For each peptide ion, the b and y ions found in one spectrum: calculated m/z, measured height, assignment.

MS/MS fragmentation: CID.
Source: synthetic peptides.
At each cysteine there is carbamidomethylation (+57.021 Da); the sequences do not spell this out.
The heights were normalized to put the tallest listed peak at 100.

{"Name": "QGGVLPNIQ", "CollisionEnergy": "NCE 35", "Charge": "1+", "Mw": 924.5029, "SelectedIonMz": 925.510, "ms2": {"455.261": [3, "b5"], "471.256": [100, "y4"], "552.314": [1, "b6"], "584.340": [16, "y5"], "666.357": [7, "b7"], "740.430": [2, "y7"], "779.441": [36, "b8"], "797.452": [1, "y8"]}}

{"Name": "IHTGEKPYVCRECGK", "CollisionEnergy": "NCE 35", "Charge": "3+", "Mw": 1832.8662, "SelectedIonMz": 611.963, "ms2": {"251.150": [21, "b2"], "352.198": [3, "b3"], "364.165": [3, "y3"], "454.707": [1, "y7 2+"], "538.262": [2, "b5"], "584.766": [8, "y9 2+"], "593.290": [2, "b10 2+"], "648.813": [5, "y10 2+"], "649.309": [7, "y5"], "713.334": [2, "y11 2+"], "735.862": [2, "b12 2+"], "741.845": [30, "y12 2+"], "792.369": [100, "y13 2+"], "809.339": [2, "y6"], "844.388": [4, "b14 2+"], "860.898": [2, "y14 2+"], "908.408": [1, "y7"], "1168.524": [3, "y9"]}}

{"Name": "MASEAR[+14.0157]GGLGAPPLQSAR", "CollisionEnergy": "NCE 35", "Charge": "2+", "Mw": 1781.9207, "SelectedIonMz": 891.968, "ms2": {"333.188": [2, "y3"], "419.159": [1, "b4"], "444.224": [2, "b9 2+"], "461.247": [2, "y4"], "490.197": [2, "b5"], "505.293": [2, "y10 2+"], "556.779": [2, "b12 2+"], "574.331": [1, "y5"], "605.306": [4, "b13 2+"], "647.373": [3, "y13 2+"], "660.313": [9, "b6"], "661.848": [3, "b14 2+"], "671.383": [5, "y6"], "682.891": [100, "y14 2+"], "717.335": [3, "b7"], "725.877": [3, "b15 2+"], "747.413": [3, "y15 2+"], "768.436": [61, "y7"], "769.393": [22, "b16 2+"], "774.356": [3, "b8"], "790.929": [3, "y16 2+"], "804.912": [4, "b17 2+"], "826.447": [5, "y17 2+"], "839.473": [10, "y8"], "896.495": [6, "y9"], "944.462": [6, "b10"], "1009.579": [5, "y10"], "1015.499": [59, "b11"], "1066.600": [15, "y11"], "1112.552": [5, "b12"], "1123.622": [54, "y12"], "1209.604": [1, "b13"], "1322.688": [8, "b14"], "1450.747": [5, "b15"], "1537.779": [2, "b16"], "1580.850": [5, "y16"], "1608.816": [8, "b17"]}}

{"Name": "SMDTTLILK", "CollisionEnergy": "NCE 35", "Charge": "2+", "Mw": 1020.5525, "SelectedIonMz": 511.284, "ms2": {"219.080": [24, "b2"], "260.197": [6, "y2"], "334.107": [8, "b3"], "373.281": [5, "y3"], "402.247": [2, "y7 2+"], "435.154": [5, "b4"], "467.768": [7, "y8 2+"], "486.365": [5, "y4"], "536.202": [1, "b5"], "587.413": [9, "y5"], "649.286": [2, "b6"], "688.460": [13, "y6"], "762.370": [4, "b7"], "803.487": [100, "y7"], "875.454": [4, "b8"]}}

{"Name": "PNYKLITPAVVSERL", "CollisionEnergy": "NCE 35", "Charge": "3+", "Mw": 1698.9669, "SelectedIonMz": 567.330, "ms2": {"212.103": [2, "b2"], "288.203": [2, "y2"], "302.177": [5, "y5 2+"], "351.711": [5, "y6 2+"], "365.218": [2, "b6 2+"], "375.166": [2, "b3"], "415.742": [4, "b7 2+"], "417.246": [13, "y3"], "435.756": [42, "y8 2+"], "464.269": [4, "b8 2+"], "486.280": [15, "y9 2+"], "499.787": [32, "b9 2+"], "503.261": [4, "b4"], "504.278": [56, "y4"], "542.822": [7, "y10 2+"], "549.321": [100, "b10 2+"], "599.364": [29, "y11 2+"], "603.346": [58, "y5"], "616.345": [2, "b5"], "642.372": [7, "b12 2+"], "663.411": [3, "y12 2+"], "702.414": [23, "y6"], "706.893": [1, "b13 2+"], "729.429": [10, "b6"], "744.943": [9, "y13 2+"], "773.452": [6, "y7"], "784.943": [15, "b14 2+"], "801.964": [3, "y14 2+"], "830.477": [25, "b7"], "870.504": [11, "y8"], "971.552": [2, "y9"], "998.567": [6, "b9"], "1097.635": [4, "b10"]}}

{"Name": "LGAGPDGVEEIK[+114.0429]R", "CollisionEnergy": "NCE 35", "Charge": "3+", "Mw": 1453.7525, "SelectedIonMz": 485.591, "ms2": {"171.113": [15, "b2"], "175.119": [5, "y1"], "242.150": [6, "b3"], "265.674": [3, "y3 2+"], "299.171": [5, "b4"], "330.195": [4, "y4 2+"], "394.717": [7, "y5 2+"], "417.257": [17, "y2"], "444.251": [3, "y6 2+"], "472.762": [18, "y7 2+"], "511.251": [6, "b6"], "530.341": [14, "y3"], "568.273": [7, "b7"], "578.801": [24, "y9 2+"], "607.312": [58, "y10 2+"], "640.828": [4, "b12 2+"], "642.831": [100, "y11 2+"], "659.383": [14, "y4"], "667.341": [9, "b8"], "671.341": [86, "y12 2+"], "788.426": [11, "y5"], "796.384": [4, "b9"], "925.426": [6, "b10"]}}

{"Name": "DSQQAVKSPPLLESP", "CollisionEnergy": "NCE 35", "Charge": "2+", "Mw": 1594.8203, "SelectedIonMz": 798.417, "ms2": {"332.145": [2, "y3"], "445.229": [2, "y4"], "459.183": [2, "b4"], "530.221": [10, "b5"], "576.306": [1, "b11 2+"], "629.289": [31, "b6"], "633.359": [4, "y12 2+"], "655.366": [4, "y6"], "697.388": [29, "y13 2+"], "740.904": [100, "y14 2+"], "752.419": [28, "y7"], "757.384": [5, "b7"], "839.451": [18, "y8"], "844.416": [28, "b8"], "941.469": [2, "b9"], "967.546": [30, "y9"], "1066.614": [11, "y10"], "1137.651": [6, "y11"], "1151.605": [12, "b11"], "1264.690": [12, "b12"], "1265.710": [10, "y12"], "1393.769": [14, "y13"], "1480.801": [2, "y14"]}}

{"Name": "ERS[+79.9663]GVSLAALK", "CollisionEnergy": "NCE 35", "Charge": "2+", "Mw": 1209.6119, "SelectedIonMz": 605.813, "ms2": {"260.197": [34, "y2"], "286.151": [21, "b2"], "301.697": [2, "y6 2+"], "331.234": [56, "y3"], "402.271": [66, "y4"], "405.181": [2, "b7 2+"], "453.149": [10, "b3"], "463.241": [10, "y9 2+"], "476.218": [18, "b9 2+"], "515.355": [39, "y5"], "532.760": [4, "b10 2+"], "541.292": [100, "y10 2+"], "609.239": [2, "b5"], "701.456": [10, "y7"], "758.477": [56, "y8"], "809.355": [2, "b7"], "880.392": [8, "b8"], "925.475": [19, "y9"], "951.430": [25, "b9"], "1064.514": [38, "b10"], "1081.577": [16, "y10"]}}

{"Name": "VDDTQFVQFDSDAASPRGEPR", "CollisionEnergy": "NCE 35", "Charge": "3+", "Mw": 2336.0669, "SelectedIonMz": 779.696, "ms2": {"272.172": [8, "y2"], "330.130": [2, "b3"], "356.198": [2, "y6 2+"], "399.714": [6, "y7 2+"], "431.177": [4, "b4"], "435.233": [1, "y8 2+"], "470.752": [6, "y9 2+"], "528.265": [2, "y10 2+"], "559.236": [9, "b5"], "571.781": [12, "y11 2+"], "629.295": [10, "y12 2+"], "702.829": [50, "y13 2+"], "706.304": [11, "b6"], "766.858": [38, "y14 2+"], "805.373": [10, "b7"], "816.392": [89, "y15 2+"], "889.926": [100, "y16 2+"], "933.431": [6, "b8"], "940.496": [1, "y9"], "953.956": [28, "y17 2+"], "1004.480": [13, "y18 2+"], "1033.458": [10, "b19 2+"], "1061.993": [22, "y19 2+"], "1080.500": [3, "b9"], "1081.985": [2, "b20 2+"], "1119.506": [9, "y20 2+"], "1195.527": [1, "b10"], "1539.660": [1, "b14"]}}

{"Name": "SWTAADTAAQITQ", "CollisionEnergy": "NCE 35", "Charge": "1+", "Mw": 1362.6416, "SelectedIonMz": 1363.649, "ms2": {"489.267": [2, "y4"], "517.241": [1, "b5"], "560.304": [2, "y5"], "631.341": [3, "y6"], "632.267": [2, "b6"], "732.389": [5, "y7"], "733.315": [5, "b7"], "804.352": [12, "b8"], "847.416": [3, "y8"], "875.389": [14, "b9"], "918.453": [3, "y9"], "989.490": [3, "y10"], "1003.448": [28, "b10"], "1090.537": [6, "y11"], "1116.532": [100, "b11"], "1217.580": [40, "b12"]}}

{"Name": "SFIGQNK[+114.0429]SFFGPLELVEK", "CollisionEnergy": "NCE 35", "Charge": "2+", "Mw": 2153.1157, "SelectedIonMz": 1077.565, "ms2": {"348.192": [2, "b3"], "375.224": [6, "y3"], "405.213": [1, "b4"], "488.308": [19, "y4"], "516.292": [2, "y9 2+"], "533.272": [2, "b5"], "617.350": [10, "y5"], "647.315": [4, "b6"], "730.435": [2, "y6"], "754.411": [3, "y12 2+"], "811.433": [8, "y13 2+"], "827.487": [25, "y7"], "833.915": [2, "b14 2+"], "875.462": [4, "y14 2+"], "884.509": [100, "y8"], "889.453": [29, "b7"], "890.457": [6, "b15 2+"], "903.973": [58, "y15 2+"], "939.991": [2, "b16 2+"], "960.515": [45, "y16 2+"], "976.485": [11, "b8"], "1004.512": [5, "b17 2+"], "1031.577": [66, "y9"], "1034.049": [5, "y17 2+"], "1123.553": [17, "b9"], "1178.646": [41, "y10"], "1265.678": [76, "y11"], "1270.621": [36, "b10"], "1327.643": [12, "b11"], "1424.696": [1, "b12"], "1507.816": [25, "y12"], "1537.780": [7, "b13"], "1621.858": [22, "y13"], "1666.822": [14, "b14"], "1749.917": [1, "y14"], "1779.906": [10, "b15"], "1806.938": [7, "y15"], "1878.975": [12, "b16"]}}